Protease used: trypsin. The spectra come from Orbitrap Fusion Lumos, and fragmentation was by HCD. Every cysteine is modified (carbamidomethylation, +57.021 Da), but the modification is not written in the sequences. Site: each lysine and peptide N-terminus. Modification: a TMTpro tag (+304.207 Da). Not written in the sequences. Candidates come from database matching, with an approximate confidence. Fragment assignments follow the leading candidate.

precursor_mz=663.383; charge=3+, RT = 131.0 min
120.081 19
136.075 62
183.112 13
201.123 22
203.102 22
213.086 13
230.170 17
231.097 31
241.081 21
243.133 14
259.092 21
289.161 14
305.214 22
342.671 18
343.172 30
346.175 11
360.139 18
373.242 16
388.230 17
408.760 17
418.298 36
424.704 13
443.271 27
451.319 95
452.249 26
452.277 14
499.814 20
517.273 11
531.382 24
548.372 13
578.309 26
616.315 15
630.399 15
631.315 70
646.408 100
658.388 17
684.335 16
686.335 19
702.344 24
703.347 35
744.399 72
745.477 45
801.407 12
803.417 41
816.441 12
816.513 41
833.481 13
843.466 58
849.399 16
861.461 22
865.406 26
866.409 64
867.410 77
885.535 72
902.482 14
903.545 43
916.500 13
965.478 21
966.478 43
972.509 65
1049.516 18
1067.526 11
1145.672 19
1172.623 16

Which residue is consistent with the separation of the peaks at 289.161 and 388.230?
For a gap of 99.069, the match is valine (V), with residue mass 99.068.

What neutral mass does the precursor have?
Take the m/z, subtract 1.00728, multiply what remains by 3, and you get 1987.127 Da.

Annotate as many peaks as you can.
y2	289.161
y3	388.230
y4	517.273
y5	631.315
y6	744.399
y7	843.466
y8	972.509
y10	1172.623
b1	418.298
b2	531.382
b3	646.408
b4	745.477
b5	816.513
b6	903.545
b8	1145.672
b6-H2O	885.535
intact tag	305.214

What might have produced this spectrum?
ILDVASLEVLNEVNR
Match confidence: 99%
Other contenders: nothing close

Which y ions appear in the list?
y2, y3, y4, y5, y6, y7, y8 and y10.

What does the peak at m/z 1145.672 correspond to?
The ion at m/z 1145.672 is b8, corresponding to the first 8 residues (ILDVASLE), charge 1+.

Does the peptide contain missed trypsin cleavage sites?
Zero missed sites.

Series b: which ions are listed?
b1, b2, b3, b4, b5, b6 and b8.